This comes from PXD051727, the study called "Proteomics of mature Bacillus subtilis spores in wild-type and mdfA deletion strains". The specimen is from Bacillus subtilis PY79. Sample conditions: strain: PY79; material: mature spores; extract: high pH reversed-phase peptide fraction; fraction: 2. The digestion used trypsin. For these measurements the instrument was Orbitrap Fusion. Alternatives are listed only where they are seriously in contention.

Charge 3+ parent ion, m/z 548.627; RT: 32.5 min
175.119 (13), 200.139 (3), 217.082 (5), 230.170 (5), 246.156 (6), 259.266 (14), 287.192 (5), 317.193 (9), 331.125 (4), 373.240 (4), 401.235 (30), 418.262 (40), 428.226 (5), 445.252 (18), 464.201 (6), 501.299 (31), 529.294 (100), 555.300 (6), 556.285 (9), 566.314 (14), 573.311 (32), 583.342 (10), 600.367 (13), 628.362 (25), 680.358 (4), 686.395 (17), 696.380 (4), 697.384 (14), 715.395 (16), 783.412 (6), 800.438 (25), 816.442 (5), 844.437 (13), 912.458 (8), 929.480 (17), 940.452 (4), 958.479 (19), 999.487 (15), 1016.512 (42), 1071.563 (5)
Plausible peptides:
1. [+229.1629]-GNQVSENLQQAAR - 0.99
PTMs: a TMT 6/10/11-plex tag on the N-terminus
Elemental formula: C64[13C]4H115N22[15N]O24
Calculated mass: 1642.8590 Da
Explained intensity: 83%
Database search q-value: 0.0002
Neutral mass: 1642.859 Da
Residues the ladder does not order: none
Fragment ions: {"y1": 175.119, "int(SE)": 217.082, "intact tag": 230.170, "y2": 246.156, "b1": 287.192, "y3": 317.193, "int(SEN)": 331.125, "a2": 373.240, "b2": 401.235, "y4-17": 428.226, "y4": 445.252, "a3": 501.299, "b3": 529.294, "y5-17": 556.285, "y5": 573.311, "a4": 600.367, "b4": 628.362, "y6": 686.395, "b5-18": 697.384, "b5": 715.395, "y7-17": 783.412, "y7": 800.438, "a6": 816.442, "b6": 844.437, "y8-17": 912.458, "y8": 929.480, "b7": 958.479, "y9-17": 999.487, "y9": 1016.512, "b8": 1071.563}